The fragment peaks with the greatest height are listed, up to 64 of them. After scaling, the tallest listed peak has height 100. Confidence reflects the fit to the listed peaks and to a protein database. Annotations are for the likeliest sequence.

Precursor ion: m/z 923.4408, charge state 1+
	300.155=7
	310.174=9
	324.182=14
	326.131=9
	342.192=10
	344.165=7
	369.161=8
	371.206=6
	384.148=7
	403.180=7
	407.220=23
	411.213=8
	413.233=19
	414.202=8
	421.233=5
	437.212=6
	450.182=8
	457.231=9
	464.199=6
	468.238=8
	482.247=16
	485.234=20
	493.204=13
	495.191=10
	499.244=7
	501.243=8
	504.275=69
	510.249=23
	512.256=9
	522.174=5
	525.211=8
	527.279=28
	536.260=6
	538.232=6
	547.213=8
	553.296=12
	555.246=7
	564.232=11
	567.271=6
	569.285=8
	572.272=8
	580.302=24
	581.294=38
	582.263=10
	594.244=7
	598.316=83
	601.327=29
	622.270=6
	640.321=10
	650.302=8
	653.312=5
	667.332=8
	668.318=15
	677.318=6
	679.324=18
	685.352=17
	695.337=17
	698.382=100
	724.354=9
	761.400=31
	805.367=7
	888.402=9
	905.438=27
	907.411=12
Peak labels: 326.131 -> y3 +SGY; 582.263 -> y6 +ANA; 695.337 -> y7 +I; 342.192 -> b3 +EVI; 413.233 -> b4 +A; 527.279 -> b5 +N; 598.316 -> b6 +A; 685.352 -> b7 +S; 493.204 -> y5-H2O; 564.232 -> y6-H2O; 677.318 -> y7-H2O; 510.249 -> b5-NH3; 580.302 -> b6-H2O; 581.294 -> b6-NH3; 667.332 -> b7-H2O; 668.318 -> b7-NH3; 724.354 -> b8-H2O; 905.438 -> precursor-H2O
Candidate: EVIANASGY
Certainty: 0.99
Lower-ranked matches: -
Precursor mass error: -6.6 ppm | Backbone bonds with an ion: 6 of 8 | Source protein: Dermatan-sulfate epimerase (DSE, Q9UL01) | Order taken from the database: E1-V2, G8-Y9

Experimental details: Taxon: Homo sapiens. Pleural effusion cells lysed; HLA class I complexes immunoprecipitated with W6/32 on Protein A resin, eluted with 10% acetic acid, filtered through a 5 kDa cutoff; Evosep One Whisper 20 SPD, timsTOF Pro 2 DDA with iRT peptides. Conditions of this sample: material: pleural effusion cells; clinical group: epithelioid malignant pleural mesothelioma; extract: HLA class I peptides (W6/32 immunoprecipitation). Protease digestion: not performed. Run on Bruker Daltonics timsTOF series.